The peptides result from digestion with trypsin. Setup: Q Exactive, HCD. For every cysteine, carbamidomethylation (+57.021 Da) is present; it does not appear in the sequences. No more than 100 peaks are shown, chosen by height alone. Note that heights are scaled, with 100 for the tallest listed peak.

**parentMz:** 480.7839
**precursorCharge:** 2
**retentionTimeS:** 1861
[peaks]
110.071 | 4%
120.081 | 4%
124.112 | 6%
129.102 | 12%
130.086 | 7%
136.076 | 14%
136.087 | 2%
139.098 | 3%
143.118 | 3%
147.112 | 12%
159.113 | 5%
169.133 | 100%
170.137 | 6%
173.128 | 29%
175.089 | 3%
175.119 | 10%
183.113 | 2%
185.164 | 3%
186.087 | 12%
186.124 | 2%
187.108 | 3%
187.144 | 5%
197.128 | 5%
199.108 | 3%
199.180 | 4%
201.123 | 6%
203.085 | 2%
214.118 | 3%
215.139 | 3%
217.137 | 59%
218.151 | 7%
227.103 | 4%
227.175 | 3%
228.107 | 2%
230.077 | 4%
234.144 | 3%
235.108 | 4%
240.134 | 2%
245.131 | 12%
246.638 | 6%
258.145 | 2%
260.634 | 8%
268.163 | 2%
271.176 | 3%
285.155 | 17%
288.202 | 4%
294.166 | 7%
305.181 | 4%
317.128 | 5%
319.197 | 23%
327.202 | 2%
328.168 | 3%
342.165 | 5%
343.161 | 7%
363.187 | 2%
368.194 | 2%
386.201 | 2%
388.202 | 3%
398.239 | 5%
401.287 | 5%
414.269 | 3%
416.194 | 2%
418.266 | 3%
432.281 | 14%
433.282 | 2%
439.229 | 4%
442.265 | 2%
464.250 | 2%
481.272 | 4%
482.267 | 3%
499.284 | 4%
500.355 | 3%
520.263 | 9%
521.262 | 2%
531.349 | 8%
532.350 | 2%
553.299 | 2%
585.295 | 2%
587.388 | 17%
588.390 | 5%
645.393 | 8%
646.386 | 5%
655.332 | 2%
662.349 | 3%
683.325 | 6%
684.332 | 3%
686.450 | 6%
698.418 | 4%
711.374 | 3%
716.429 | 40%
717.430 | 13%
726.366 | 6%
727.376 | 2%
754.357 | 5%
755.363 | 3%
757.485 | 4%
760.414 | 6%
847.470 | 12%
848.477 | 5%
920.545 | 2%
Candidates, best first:
  LMANVLTAK, very strong, 99%
Mods: none
Formula: C42H77N11O12S
Calculated mass: 959.5474 Da
Cleavages seen: 8 of 8
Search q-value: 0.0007
Precursor neutral mass: 959.553 Da
Residues whose order the peaks leave open: none
Identified fragments: y1-H2O 129.102, y1-NH3 130.086, y1 147.112, y2-NH3 201.123, a2 217.137, y2 218.151, b2 245.131, int(ANV) 285.155, int(MAN) 317.128, y3 319.197, int(NVL) 327.202, int(ANVL) 398.239, y4-H2O 414.269, int(MANV) 416.194, y4 432.281, y4 isotope 433.282, y5 531.349, y5 isotope 532.350, y6 645.393, y7-H2O 698.418, y7 716.429, y7 isotope 717.430, y8 847.470, y8 isotope 848.477